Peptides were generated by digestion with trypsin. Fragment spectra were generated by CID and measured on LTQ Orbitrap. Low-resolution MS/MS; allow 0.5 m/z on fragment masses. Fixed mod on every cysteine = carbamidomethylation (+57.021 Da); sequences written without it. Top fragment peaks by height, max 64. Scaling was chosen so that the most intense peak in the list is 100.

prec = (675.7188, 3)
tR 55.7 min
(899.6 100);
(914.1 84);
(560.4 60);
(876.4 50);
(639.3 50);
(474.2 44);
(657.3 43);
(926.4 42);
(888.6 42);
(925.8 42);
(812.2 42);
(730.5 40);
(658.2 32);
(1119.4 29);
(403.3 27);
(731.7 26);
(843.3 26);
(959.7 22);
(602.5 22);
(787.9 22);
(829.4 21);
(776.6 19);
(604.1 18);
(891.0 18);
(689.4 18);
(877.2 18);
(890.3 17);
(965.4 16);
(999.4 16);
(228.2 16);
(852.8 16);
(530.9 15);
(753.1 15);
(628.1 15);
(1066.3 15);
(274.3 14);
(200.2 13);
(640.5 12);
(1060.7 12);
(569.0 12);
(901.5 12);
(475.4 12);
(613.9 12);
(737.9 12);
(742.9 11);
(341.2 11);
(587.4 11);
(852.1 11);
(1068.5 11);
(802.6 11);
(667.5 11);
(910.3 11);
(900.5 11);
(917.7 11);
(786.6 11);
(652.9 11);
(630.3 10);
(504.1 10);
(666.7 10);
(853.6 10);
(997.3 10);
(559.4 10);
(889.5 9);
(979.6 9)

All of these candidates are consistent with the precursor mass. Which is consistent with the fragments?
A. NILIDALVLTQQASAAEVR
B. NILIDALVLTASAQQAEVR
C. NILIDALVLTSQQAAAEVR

B. Ion matches (b and y): 18 for A, 21 for B and 18 for C.

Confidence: 99%
Matched peaks: {"200.2": "a(2)", "228.2": "b(2)", "274.3": "y(2)", "341.2": "b(3)", "403.3": "y(3)", "474.2": "y(4)", "475.4": "y(4) iso1", "530.9": "y(10) 2+", "560.4": "b(11)-H2O 2+", "587.4": "y(11) 2+", "602.5": "y(5)", "604.1": "b(12)-H2O 2+", "730.5": "y(6)", "776.6": "b(15) 2+", "786.6": "y(15) 2+", "812.2": "b(16) 2+", "843.3": "y(16) 2+", "852.8": "b(8)", "853.6": "b(8) iso1", "876.4": "b(17) 2+", "888.6": "y(8)", "889.5": "y(8) iso1", "899.6": "y(17) 2+", "926.4": "b(18) 2+", "959.7": "y(9)", "1060.7": "y(10)"}